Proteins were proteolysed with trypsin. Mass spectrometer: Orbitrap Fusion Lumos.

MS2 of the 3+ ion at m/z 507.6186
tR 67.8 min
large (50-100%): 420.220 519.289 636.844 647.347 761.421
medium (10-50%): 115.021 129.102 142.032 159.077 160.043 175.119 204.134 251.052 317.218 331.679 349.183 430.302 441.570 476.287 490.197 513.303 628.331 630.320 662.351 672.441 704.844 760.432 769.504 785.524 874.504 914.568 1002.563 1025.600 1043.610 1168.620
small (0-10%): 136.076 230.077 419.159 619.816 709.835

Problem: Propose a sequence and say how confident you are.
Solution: KAIYE[Carbamidomethyl]VLQVASSR (85%)

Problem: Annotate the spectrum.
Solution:
175.119	y1
349.183	y3
420.220	y4
519.289	y5
647.347	y6
760.432	y7
476.287	b4
662.351	b5
331.679	b5++
761.421	b6
874.504	b7
1002.563	b8
630.320	y6-NH3
159.077	internal AS
136.076	Y immonium

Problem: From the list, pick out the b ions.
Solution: b4, b5, b6, b7 and b8.